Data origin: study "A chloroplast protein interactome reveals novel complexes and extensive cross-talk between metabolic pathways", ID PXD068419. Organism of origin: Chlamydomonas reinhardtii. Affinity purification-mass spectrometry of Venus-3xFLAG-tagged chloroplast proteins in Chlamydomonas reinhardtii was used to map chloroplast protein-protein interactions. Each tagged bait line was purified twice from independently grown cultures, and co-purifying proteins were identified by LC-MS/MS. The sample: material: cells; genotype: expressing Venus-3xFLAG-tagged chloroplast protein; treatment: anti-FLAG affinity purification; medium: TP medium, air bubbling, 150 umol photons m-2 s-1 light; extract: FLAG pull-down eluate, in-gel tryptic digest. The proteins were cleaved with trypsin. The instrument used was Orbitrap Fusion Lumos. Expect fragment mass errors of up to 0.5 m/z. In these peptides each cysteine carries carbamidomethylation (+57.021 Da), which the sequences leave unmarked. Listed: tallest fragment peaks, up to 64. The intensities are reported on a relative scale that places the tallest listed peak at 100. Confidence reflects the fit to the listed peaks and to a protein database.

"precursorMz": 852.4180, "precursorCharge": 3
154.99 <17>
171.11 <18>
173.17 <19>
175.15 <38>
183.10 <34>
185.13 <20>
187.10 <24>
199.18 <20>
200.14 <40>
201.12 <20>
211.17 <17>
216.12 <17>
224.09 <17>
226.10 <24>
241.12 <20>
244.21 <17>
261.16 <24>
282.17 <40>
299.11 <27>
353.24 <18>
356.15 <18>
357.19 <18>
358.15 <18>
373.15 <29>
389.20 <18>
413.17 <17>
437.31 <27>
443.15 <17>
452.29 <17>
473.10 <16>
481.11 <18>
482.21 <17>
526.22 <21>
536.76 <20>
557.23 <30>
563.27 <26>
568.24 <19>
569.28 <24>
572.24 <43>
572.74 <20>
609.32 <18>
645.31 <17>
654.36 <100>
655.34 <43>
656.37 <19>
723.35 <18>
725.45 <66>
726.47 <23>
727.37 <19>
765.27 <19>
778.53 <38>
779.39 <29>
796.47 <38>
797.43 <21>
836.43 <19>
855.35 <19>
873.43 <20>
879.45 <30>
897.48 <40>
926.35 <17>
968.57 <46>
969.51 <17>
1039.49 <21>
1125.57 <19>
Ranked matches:
1. QVAADTGDDAQAMELAATAAPLAPTR - fairly high, 90%
Modified residues: none | Molecular formula: C106H175N31O40S | Calculated monoisotopic mass: 2554.2333 Da | Precursor error: -0.5 ppm | Explained intensity: 51% | Cleavages seen: 12 of 25 | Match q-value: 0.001 | Source protein: SAP domain-containing protein (CHLRE_15g635650v5, A0A0M5MUP5) | Protein positions: 1989-2014 | Protein's organism: Chlamydomonas reinhardtii | Observed mass: 2554.232 Da
Marked peaks:
154.99 <17> <?>
171.11 <18> <?>
173.17 <19> <?>
175.15 <38> <y1>
183.10 <34> <?>
185.13 <20> <?>
187.10 <24> <y3 2+>
199.18 <20> <?>
200.14 <40> <a2>
201.12 <20> <?>
211.17 <17> <?>
216.12 <17> <?>
224.09 <17> <?>
226.10 <24> <?>
241.12 <20> <?>
244.21 <17> <?>
261.16 <24> <?>
282.17 <40> <b3-NH3>
299.11 <27> <b3>
353.24 <18> <?>
356.15 <18> <y3-NH3>
357.19 <18> <?>
358.15 <18> <?>
373.15 <29> <y3>
389.20 <18> <?>
413.17 <17> <?>
437.31 <27> <?>
443.15 <17> <?>
452.29 <17> <?>
473.10 <16> <?>
481.11 <18> <?>
482.21 <17> <?>
526.22 <21> <?>
536.76 <20> <?>
557.23 <30> <y5>
563.27 <26> <?>
568.24 <19> <b6-H2O>
569.28 <24> <b6-NH3>
572.24 <43> <b12 2+>
572.74 <20> <?>
609.32 <18> <?>
645.31 <17> <?>
654.36 <100> <y6>
655.34 <43> <y6 M+1>
656.37 <19> <?>
723.35 <18> <?>
725.45 <66> <y7>
726.47 <23> <y7 M+1>
727.37 <19> <?>
765.27 <19> <?>
778.53 <38> <?>
779.39 <29> <?>
796.47 <38> <y8>
797.43 <21> <y8 M+1>
836.43 <19> <?>
855.35 <19> <b9-H2O>
873.43 <20> <b9>
879.45 <30> <y9-H2O>
897.48 <40> <y9>
926.35 <17> <b10-H2O>
968.57 <46> <y10>
969.51 <17> <y10 M+1>
1039.49 <21> <y11>
1125.57 <19> <?>